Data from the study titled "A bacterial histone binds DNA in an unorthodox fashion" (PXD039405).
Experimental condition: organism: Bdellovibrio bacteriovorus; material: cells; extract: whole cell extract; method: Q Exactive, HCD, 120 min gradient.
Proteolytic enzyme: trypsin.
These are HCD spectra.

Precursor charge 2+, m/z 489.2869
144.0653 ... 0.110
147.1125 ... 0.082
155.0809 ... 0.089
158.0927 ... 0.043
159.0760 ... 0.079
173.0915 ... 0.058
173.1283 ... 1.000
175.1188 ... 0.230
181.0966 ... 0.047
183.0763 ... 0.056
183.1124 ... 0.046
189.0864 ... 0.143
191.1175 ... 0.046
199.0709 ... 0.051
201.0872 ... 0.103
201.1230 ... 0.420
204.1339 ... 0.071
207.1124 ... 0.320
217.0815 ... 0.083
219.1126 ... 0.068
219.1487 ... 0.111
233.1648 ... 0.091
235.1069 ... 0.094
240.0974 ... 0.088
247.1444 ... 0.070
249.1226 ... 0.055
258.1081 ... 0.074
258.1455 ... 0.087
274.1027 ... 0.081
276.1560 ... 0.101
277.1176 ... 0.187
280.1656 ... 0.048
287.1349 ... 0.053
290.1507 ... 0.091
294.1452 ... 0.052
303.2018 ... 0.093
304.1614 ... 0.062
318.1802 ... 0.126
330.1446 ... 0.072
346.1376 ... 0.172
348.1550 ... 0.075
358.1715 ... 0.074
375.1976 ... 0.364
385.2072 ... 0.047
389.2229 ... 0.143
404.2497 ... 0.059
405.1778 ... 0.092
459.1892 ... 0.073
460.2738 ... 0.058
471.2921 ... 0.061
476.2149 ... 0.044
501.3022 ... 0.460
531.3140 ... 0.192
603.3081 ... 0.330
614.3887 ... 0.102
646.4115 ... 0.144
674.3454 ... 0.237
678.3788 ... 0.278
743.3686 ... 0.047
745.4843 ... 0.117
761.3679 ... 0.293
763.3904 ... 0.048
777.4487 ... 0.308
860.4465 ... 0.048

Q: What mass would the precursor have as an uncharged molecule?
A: (m/z − 1.00728) × 2 = 976.559 Da.

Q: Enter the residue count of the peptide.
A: Its length is 9 residues.

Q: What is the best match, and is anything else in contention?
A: SIVFAAIEK
Confidence: 0.99
Other possibilities: none

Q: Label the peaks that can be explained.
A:
147.1125: y1
276.1560: y2
460.2738: y4
531.3140: y5
678.3788: y6
777.4487: y7
389.2229: y7++
201.1230: b2
258.1455: y2-H2O
183.1124: b2-H2O
173.1283: a2
290.1507: int. FAA
318.1802: int. VFA
385.2072: int. AAIE